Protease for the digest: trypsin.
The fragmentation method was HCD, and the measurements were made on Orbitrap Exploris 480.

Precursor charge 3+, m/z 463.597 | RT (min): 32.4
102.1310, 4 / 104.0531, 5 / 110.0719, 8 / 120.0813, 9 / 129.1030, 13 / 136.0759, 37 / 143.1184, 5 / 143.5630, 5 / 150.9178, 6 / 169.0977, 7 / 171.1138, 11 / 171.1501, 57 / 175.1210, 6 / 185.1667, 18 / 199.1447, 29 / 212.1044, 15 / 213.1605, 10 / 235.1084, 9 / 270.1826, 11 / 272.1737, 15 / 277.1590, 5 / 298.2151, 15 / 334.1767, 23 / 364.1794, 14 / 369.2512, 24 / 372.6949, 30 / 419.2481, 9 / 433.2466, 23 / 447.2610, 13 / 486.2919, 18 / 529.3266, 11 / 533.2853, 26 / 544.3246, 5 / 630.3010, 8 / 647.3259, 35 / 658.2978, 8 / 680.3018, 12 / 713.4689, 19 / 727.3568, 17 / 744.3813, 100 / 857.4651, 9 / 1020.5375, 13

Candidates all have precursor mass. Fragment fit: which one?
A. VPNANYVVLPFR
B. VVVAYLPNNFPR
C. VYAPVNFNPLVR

B; VVVAYLPNNFPR.

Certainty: near certain
Annotated peaks: y1 at 175.1210 | y2 at 272.1737 | y3 at 419.2481 | y4 at 533.2853 | y5 at 647.3259 | y6 at 744.3813 | y6++ at 372.6949 | y7 at 857.4651 | y8 at 1020.5375 | b2 at 199.1447 | b3 at 298.2151 | b4 at 369.2512 | y5-NH3 at 630.3010 | y6-NH3 at 727.3568 | y6-NH3++ at 364.1794 | a2 at 171.1501 | int VA-CO at 143.1184 | int VA at 171.1138 | int PN at 212.1044 | int AY at 235.1084 | int VVA at 270.1826 | int VAY at 334.1767 | int VVAY at 433.2466 | int VAYL at 447.2610 | imm. F at 120.0813 | imm. Y at 136.0759